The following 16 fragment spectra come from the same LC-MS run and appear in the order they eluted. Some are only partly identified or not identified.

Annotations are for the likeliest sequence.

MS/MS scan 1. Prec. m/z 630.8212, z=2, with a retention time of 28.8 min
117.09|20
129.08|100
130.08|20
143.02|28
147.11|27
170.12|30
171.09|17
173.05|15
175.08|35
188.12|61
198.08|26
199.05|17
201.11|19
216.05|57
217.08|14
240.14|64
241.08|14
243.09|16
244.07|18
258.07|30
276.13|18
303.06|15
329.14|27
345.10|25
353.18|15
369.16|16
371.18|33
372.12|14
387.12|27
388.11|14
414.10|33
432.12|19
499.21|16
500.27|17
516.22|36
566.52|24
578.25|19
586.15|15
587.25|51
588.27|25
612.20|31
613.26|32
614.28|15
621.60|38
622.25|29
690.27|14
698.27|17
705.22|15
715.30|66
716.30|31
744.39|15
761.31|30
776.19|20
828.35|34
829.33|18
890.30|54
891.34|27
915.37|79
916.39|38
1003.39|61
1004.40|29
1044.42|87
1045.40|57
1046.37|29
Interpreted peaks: 147.11: y1 +K; 276.13: y2 +E; 761.31: y7; 890.30: y8 +E; 566.52: y10 2+ +IK; 243.09: b2 +EI; 371.18: b3 +K; 500.27: b4 +E; 129.08: y1-H2O; 258.07: y2-H2O; 744.39: y7-NH3; 353.18: b3-H2O; 621.60: p-H2O 2+; 891.34: y8 iso1
Putative peptide: EIKEEADAVEK
Match confidence: more likely than not, 65%
Runners-up: EKIEAE[+57.0215]LDEK [less likely, 10%]; EKIEAELD[+57.0215]EK [less likely, 10%]

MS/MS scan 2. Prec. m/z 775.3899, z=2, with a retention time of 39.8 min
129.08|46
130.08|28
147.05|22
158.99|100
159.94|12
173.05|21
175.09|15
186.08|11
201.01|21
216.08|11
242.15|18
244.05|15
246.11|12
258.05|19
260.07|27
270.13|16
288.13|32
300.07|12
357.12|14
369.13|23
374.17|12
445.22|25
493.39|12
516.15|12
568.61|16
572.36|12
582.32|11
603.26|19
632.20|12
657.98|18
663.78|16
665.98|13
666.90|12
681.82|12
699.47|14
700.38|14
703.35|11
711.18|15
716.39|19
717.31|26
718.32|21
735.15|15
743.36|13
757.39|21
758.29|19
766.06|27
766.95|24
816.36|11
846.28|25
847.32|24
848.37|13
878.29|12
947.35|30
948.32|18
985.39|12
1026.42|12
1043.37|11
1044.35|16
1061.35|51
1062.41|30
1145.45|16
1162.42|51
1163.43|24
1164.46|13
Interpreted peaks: 147.05: y1 +K; 246.11: y2 +V; 374.17: y3 +Q; 445.22: y4 +A; 516.15: y5 +A; 603.26: y6 +S; 717.31: y7 +N; 846.28: y8 +E; 947.35: y9 +T; 1061.35: y10 +N; 1162.42: y11 +T; 201.01: b2 +VT; 703.35: b6; 129.08: y1-H2O; 357.12: y3-NH3; 1043.37: y10-H2O; 1044.35: y10-NH3; 1145.45: y11-NH3; 369.13: b3-H2O; 173.05: a2; 766.06: p-H2O 2+; 158.99: imm. W; 948.32: y9 iso1; 1062.41: y10 iso1; 1163.43: y11 iso1
Putative peptide: VTWTNTENSAAQVK at M+1
Match confidence: almost certain, 99%

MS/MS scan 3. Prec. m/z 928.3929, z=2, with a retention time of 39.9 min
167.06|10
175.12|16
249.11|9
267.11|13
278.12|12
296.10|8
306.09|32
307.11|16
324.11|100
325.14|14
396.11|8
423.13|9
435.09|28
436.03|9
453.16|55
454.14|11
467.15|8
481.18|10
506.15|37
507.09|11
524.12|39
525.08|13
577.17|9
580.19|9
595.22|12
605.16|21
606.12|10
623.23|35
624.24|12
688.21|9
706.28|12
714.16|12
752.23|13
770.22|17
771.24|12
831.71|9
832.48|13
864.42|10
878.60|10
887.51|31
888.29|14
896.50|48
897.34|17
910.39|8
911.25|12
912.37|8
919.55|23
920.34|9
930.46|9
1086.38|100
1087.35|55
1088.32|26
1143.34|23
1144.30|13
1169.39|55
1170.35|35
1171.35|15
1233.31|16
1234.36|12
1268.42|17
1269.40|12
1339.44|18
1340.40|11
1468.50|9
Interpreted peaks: 175.12: y1 +R; 467.15: y3 +YE; 714.16: y5 +C[+57.0215]S; 1086.38: y8 +PFQ; 1233.31: y9 +M[+15.9949]; 324.11: b2 +[+57.0215]-EH; 453.16: b3 +E; 524.12: b4 +A; 623.23: b5 +V; 770.22: b6 +M[+15.9949]; 306.09: b2-H2O; 435.09: b3-H2O; 506.15: b4-H2O; 605.16: b5-H2O; 752.23: b6-H2O; 296.10: a2; 595.22: a5; 919.55: p-H2O 2+; 436.03: b3-H2O iso1; 454.14: b3 iso1; 507.09: b4-H2O iso1; 525.08: b4 iso1; 606.12: b5-H2O iso1; 624.24: b5 iso1; 1087.35: y8 iso1; 1234.36: y9 iso1
Putative peptide: [+57.0215]-EHEAVM[+15.9949]PFQC[+57.0215]SYER
Match confidence: less likely, 35%
Runners-up: EH[+57.0215]EAVM[+15.9949]PFQC[+57.0215]SYER [less likely, 30%]; E[+57.0215]HEAVM[+15.9949]PFQC[+57.0215]SYER [less likely, 10%]

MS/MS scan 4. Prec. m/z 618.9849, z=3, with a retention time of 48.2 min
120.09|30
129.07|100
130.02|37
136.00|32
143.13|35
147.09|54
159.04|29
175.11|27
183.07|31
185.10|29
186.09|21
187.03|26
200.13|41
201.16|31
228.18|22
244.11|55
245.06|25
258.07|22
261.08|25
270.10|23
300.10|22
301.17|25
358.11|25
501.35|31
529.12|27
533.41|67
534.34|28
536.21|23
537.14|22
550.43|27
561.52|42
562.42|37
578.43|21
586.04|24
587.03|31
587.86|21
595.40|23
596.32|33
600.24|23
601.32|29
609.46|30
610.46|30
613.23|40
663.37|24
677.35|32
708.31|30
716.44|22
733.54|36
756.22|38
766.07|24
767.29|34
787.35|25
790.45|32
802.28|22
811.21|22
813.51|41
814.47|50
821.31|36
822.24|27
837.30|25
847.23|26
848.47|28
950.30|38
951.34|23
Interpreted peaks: 147.09: y1 +K; 802.28: y6; 550.43: y9 2+ +PAE; 821.31: y14 2+; 143.13: b2 2+ +[+57.0215]-RA; 529.12: b4 +DE; 756.22: b6 +LN; 677.35: b11 2+; 790.45: b13 2+ +IL; 129.07: y1-H2O; 258.07: y2-H2O; 613.23: p-H2O 3+; 136.00: imm. Y
Putative peptide: [+57.0215]-RADELNPAEHYILEK
Match confidence: about even, 55%
Runners-up: RAD[+57.0215]ELNPAEHYILEK [less likely, 10%]; RADE[+57.0215]LNPAEHYILEK [less likely, 10%]

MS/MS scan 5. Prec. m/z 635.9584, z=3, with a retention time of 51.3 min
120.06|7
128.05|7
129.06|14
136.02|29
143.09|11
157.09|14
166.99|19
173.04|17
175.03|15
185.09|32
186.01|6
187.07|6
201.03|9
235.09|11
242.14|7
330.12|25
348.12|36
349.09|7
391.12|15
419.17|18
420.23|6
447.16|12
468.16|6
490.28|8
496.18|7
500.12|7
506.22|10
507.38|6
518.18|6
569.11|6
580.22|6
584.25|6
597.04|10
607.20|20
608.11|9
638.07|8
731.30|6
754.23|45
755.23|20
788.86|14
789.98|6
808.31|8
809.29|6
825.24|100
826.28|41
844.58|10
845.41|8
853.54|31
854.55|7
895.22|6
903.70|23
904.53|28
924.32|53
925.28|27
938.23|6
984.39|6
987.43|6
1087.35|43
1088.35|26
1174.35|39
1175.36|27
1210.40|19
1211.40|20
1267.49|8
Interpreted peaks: 175.03: y1 +R; 638.07: y4 +WNY; 419.17: y6 2+ +AQ; 984.39: y7 +F; 1210.40: y9 +PE; 731.30: y11 2+ +GH[+57.0215]; 788.86: y12 2+ +D; 853.54: y13 2+ +E; 903.70: y14 2+ +T; 201.03: b2 +VT; 330.12: b3 +E; 157.09: y1-H2O; 844.58: y13-H2O 2+; 173.04: a2; 120.06: imm. F; 136.02: imm. Y
Putative peptide: VTEDGH[+57.0215]PEFAQWNYR
Match confidence: about even, 55%
Runners-up: VTEDGHPE[+57.0215]FAQWNYR [less likely, 15%]

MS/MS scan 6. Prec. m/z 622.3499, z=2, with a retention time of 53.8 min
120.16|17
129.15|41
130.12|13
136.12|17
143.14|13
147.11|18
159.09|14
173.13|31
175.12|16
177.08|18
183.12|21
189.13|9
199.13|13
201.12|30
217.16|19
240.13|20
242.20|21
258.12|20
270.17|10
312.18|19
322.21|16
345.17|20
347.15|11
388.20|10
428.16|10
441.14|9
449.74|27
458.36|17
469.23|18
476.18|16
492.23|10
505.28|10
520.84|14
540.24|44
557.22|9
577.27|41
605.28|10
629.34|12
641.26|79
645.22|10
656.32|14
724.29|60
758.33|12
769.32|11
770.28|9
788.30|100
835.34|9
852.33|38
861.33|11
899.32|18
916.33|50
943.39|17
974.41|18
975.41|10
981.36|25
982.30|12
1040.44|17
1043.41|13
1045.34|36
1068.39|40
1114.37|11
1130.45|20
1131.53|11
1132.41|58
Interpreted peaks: 147.11: y1 +K; 388.20: y3 +LQ; 629.34: y5 +LQ; 758.33: y6 +E; 1043.41: y8 +D[+57.0215]L; 1130.45: y9 +S; 201.12: b2 +IS; 129.15: y1-H2O; 258.12: y2-NH3; 183.12: b2-H2O; 173.13: a2; 345.17: a3; 458.36: a4; 1131.53: y9 iso1
Putative peptide: ISD[+57.0215]LELQLQK
Match confidence: less likely, 35%

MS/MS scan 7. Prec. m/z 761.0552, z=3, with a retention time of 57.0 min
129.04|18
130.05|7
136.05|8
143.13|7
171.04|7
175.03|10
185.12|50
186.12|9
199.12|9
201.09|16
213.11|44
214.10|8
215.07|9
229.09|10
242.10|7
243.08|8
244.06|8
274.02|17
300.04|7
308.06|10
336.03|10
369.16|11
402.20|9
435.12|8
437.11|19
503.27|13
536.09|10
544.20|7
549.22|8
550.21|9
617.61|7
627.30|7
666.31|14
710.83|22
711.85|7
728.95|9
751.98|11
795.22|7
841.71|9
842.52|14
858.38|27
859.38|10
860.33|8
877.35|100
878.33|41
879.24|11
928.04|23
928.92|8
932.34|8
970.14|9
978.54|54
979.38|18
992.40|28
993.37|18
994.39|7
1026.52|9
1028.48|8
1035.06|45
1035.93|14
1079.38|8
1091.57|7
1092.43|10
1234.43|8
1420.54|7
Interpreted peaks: 175.03: y1 +R; 274.02: y2 +V; 402.20: y4 +GA; 503.27: y5 +T; 666.31: y6 +Y; 877.35: y8 +PN; 992.40: y9 +D; 1234.43: y11 +NK; 617.61: y11 2+; 1420.54: y13 +AD; 710.83: y13 2+; 841.71: y15 2+ +YV; 928.04: y16 2+ +D[+57.0215]; 978.54: y17 2+ +T; 1035.06: y18 2+ +I; 1091.57: y19 2+ +L; 213.11: b2 +VL; 932.34: b8; 185.12: a2; 136.05: imm. Y; 878.33: y8 iso1; 993.37: y9 iso1
Putative peptide: VLITD[+57.0215]YVADNKDPNYTGAVR
Match confidence: highly likely, 90%

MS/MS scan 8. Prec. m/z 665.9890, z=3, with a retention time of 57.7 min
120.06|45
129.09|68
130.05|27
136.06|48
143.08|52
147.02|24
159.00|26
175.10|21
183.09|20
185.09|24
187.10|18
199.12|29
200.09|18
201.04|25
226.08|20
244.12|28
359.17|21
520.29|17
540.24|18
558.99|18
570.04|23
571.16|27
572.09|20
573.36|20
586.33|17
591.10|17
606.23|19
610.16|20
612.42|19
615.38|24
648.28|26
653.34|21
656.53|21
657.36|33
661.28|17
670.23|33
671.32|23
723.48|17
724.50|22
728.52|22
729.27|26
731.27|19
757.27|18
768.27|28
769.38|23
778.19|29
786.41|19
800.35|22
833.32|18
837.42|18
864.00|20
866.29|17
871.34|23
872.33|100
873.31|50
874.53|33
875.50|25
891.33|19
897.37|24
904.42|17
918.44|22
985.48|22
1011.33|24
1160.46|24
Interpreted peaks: 147.02: y1 +K; 540.24: y4 +YET; 653.34: y5 +L; 768.27: y6 +D; 897.37: y7 +E; 1011.33: y8 +N; 571.16: b4; 670.23: b5 +V; 757.27: b6 +S; 872.33: b7 +D; 985.48: b8 +L; 129.09: y1-H2O; 143.08: a1; 729.27: a6 or b12 2+; 136.06: imm. Y; 873.31: b7 iso1
Putative peptide: [+57.0215]-LRDEVSDLNEDLYETK
Match confidence: less likely, 30%
Runners-up: LRDE[+57.0215]VSDLNEDLYETK [less likely, 30%]; LRD[+57.0215]EVSDLNEDLYETK [less likely, 25%]

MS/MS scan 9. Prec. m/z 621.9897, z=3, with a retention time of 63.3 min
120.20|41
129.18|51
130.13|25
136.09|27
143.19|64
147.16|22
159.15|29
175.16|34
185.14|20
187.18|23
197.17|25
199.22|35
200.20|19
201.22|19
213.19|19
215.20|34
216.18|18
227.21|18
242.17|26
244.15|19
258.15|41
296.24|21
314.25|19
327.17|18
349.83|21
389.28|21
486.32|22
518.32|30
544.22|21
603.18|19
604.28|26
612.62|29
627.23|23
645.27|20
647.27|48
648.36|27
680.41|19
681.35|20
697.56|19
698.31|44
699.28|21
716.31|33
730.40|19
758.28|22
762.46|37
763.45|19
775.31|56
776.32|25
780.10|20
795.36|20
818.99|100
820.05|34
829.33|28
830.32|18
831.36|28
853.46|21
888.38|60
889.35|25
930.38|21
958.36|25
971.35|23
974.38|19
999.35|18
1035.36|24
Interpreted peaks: 175.16: y1 +R; 389.28: y3 +TI; 647.27: y5 +EE; 775.31: y6 +Q; 888.38: y7 +L; 1035.36: y8 +M[+15.9949]; 258.15: b2 +[+57.0215]-LS; 544.22: b5 +SAQ; 645.27: b6 +T; 716.31: b7 +A; 829.33: b8 +L; 758.28: y6-NH3; 327.17: b3-H2O; 627.23: b6-H2O; 698.31: b7-H2O; 143.19: a1; 518.32: y4 or y8 2+; 648.36: y5 iso1; 699.28: b7-H2O iso1; 776.32: y6 iso1; 830.32: b8 iso1; 889.35: y7 iso1
Putative peptide: [+57.0215]-LSSAQTALM[+15.9949]LQEETIR
Match confidence: about even, 60%

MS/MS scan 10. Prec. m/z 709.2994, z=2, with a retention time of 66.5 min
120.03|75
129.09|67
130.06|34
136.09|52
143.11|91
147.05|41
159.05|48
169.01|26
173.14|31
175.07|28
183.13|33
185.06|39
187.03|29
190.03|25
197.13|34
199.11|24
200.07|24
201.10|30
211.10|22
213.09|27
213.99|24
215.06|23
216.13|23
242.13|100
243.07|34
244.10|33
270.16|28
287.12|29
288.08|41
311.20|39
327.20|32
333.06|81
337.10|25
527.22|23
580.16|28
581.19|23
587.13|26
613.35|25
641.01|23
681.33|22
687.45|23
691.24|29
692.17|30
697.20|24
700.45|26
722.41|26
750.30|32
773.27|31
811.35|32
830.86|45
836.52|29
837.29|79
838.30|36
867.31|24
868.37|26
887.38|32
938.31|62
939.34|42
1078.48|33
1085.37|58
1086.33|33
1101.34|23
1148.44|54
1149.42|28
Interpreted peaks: 147.05: y1 +K; 580.16: y4 +C[+57.0215]SW; 750.30: y6 +GL; 837.29: y7 +S; 938.31: y8 +T; 129.09: y1-H2O; 190.03: a1; 697.20: a6; 333.06: y2 or b2; 1085.37: y9 or b9; 700.45: p-H2O 2+; 120.03: imm. F; 159.05: imm. W; 939.34: y8 iso1
Putative peptide: [+57.0215]-C[+57.0215]DFTSGLC[+57.0215]SWK
Match confidence: about even, 45%
Runners-up: C[+57.0215]D[+57.0215]FTSGLC[+57.0215]SWK [less likely, 25%]

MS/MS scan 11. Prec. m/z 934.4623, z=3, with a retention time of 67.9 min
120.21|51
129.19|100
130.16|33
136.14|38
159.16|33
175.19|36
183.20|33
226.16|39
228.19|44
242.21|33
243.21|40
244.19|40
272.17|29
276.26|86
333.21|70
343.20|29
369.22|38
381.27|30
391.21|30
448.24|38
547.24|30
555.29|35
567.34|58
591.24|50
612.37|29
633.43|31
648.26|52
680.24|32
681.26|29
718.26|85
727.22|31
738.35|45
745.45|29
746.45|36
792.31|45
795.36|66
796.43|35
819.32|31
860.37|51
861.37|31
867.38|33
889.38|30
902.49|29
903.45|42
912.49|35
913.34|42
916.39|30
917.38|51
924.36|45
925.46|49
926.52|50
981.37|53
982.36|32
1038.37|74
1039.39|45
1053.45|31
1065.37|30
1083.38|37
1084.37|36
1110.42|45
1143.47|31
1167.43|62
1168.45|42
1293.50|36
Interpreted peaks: -
Putative peptide: unassigned

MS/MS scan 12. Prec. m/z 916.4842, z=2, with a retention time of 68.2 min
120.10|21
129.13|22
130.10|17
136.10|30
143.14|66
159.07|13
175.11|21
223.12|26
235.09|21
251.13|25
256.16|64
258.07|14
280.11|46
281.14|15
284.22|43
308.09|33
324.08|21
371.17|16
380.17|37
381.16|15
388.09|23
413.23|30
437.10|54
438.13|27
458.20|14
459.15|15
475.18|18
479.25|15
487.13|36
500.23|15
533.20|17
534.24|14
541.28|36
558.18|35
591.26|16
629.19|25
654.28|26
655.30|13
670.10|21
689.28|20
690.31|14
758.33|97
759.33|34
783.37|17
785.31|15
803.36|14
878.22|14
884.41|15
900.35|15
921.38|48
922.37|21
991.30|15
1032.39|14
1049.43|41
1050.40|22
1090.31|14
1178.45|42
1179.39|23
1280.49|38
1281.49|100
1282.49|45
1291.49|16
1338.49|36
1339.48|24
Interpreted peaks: 175.11: y1 +R; 533.20: y5; 758.33: y8 +PGA; 380.17: y8 2+; 921.38: y9 +Y; 1049.43: y10 +Q; 1178.45: y11 +E; 1291.49: y12 +L; 284.22: b2 +[+57.0215]-IL; 413.23: b3 +E; 541.28: b4 +Q; 654.28: b5 +L; 783.37: b6 +E; 1032.39: y10-NH3; 143.14: a1; 256.16: a2; 136.10: imm. Y; 655.30: b5 iso1; 759.33: y8 iso1; 922.37: y9 iso1; 1050.40: y10 iso1; 1179.39: y11 iso1
Putative peptide: [+57.0215]-ILEQLEQYPGASSAIR
Match confidence: more likely than not, 65%

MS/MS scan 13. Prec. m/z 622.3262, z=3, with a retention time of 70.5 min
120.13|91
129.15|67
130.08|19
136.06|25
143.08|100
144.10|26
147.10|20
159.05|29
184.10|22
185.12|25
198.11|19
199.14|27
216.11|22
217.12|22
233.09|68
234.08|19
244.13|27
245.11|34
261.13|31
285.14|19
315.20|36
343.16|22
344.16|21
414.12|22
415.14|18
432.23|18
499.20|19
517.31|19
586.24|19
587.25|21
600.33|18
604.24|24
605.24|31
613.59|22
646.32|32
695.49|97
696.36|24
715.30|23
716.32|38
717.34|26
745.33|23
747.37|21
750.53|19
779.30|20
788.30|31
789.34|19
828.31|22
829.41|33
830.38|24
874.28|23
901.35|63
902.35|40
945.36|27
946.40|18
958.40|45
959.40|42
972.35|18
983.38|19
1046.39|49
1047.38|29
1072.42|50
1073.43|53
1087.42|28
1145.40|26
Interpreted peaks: 147.10: y1 +K; 499.20: y4 +TGH[+57.0215]; 646.32: y5 +F; 745.33: y6 +V; 874.28: y7 +E; 945.36: y8 +A; 1046.39: y9 +T; 1145.40: y10 +V; 695.49: y12 2+ +PF; 261.13: b2 +FL; 129.15: y1-H2O; 750.53: y13-H2O 2+; 233.09: a2; 120.13: imm. F; 946.40: y8 iso1; 1047.38: y9 iso1
Putative peptide: FLSQPFVTAEVFTGH[+57.0215]K
Match confidence: more likely than not, 70%

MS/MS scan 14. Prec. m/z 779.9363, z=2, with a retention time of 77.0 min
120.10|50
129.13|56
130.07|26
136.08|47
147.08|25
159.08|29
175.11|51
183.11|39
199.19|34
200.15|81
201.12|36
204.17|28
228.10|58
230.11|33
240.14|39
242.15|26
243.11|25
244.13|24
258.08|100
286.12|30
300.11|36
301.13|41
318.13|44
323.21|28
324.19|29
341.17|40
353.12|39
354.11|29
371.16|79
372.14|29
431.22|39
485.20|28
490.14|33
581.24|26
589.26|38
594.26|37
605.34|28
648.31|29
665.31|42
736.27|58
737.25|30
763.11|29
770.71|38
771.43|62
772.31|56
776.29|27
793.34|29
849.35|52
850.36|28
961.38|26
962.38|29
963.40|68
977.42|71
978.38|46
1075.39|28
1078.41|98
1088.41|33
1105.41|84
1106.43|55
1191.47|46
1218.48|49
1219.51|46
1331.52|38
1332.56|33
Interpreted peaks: 175.11: y1 +R; 490.14: y3 +E[+57.0215]E; 589.26: y4 +V; 736.27: y5 +F; 849.35: y6 +L; 977.42: y7 +Q; 1105.41: y8 +Q; 1218.48: y9 +L; 1331.52: y10 +L; 228.10: b2 +QV; 341.17: b3 +L; 323.21: b3-H2O; 324.19: b3-NH3; 200.15: a2; 770.71: p-H2O 2+; 120.10: imm. F; 737.25: y5 iso1; 850.36: y6 iso1; 978.38: y7 iso1; 1106.43: y8 iso1; 1219.51: y9 iso1; 1332.56: y10 iso1
Putative peptide: QVLLQQLFVE[+57.0215]ER
Match confidence: about even, 55%
Runners-up: QVLLQQLFVEE[+57.0215]R [less likely, 15%]

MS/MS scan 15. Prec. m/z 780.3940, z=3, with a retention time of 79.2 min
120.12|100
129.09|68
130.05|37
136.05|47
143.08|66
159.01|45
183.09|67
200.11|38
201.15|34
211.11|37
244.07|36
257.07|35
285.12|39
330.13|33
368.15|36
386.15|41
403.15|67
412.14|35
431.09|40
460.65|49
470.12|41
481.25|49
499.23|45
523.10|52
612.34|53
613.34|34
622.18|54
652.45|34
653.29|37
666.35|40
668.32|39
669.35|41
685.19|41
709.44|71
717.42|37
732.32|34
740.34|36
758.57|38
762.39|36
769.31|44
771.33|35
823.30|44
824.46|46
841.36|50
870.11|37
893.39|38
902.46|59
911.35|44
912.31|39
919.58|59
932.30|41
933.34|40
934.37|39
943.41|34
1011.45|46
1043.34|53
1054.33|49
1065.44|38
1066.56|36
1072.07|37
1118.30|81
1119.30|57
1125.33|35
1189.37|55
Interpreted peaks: 523.10: y4; 622.18: y5 +V; 769.31: y6 +M[+15.9949]; 932.30: y7 +Y; 1118.30: y9 +GE; 1189.37: y10 +A; 285.12: b2 +[+57.0215]-LN; 386.15: b3 +T; 499.23: b4 +L; 612.34: b5 +I; 669.35: b6 +G; 740.34: b7 +A; 841.36: b8 +T; 257.07: a2; 136.05: imm. Y; 1119.30: y9 iso1
Putative peptide: [+57.0215]-LNTLIGATPLVAGEYM[+15.9949]VDC[+57.0215]TK
Match confidence: more likely than not, 75%

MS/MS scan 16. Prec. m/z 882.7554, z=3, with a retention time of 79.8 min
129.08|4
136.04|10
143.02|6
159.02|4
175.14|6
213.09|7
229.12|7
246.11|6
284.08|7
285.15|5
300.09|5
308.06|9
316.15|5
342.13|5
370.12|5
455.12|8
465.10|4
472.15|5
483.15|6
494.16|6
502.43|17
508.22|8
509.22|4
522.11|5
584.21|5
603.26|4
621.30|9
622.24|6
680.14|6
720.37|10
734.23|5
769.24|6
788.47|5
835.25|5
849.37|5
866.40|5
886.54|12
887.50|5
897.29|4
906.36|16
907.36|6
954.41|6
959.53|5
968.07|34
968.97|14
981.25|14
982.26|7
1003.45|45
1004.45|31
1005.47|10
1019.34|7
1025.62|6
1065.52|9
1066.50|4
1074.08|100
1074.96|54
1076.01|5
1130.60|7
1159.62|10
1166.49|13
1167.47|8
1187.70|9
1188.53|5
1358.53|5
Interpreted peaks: 175.14: y1 +R; 246.11: y2 +A; 508.22: y4 +YV; 621.30: y5 +L; 720.37: y6 +V; 849.37: y7 +E; 906.36: y8 +G; 1003.45: y9 +P; 502.43: y9 2+; 1166.49: y10 +Y; 1025.62: y19 2+; 1074.08: y20 2+ +P; 1130.60: y21 2+ +L; 1187.70: y23 2+ +GG; 159.02: b2 +AS; 734.23: b8; 897.29: b9 +Y; 229.12: y2-NH3; 603.26: y5-H2O; 866.40: y17-H2O 2+; 370.12: b5-NH3; 483.15: b6-NH3; 472.15: a6; 136.04: imm. Y; 907.36: y8 iso1; 1004.45: y9 iso1; 1167.47: y10 iso1
Putative peptide: ASNGGLPDYPVAGGSDYPGEVLYVAR and a sodium ion in place of a proton (+21.982 Da), position not fixed by the fragments
Match confidence: highly likely, 90%

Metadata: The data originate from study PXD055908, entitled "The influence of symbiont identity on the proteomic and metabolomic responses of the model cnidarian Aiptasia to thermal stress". This sample is of Exaiptasia diaphana origin. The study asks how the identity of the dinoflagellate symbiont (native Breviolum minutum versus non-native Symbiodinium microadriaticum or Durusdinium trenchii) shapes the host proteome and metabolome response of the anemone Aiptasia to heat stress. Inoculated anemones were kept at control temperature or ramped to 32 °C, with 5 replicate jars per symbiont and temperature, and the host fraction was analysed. Recorded for this sample: material: host tissue fraction (symbionts removed). Protease used: trypsin. Setup: Orbitrap Fusion Lumos, HCD. Fragment masses are of low resolution, good to about 0.5 m/z.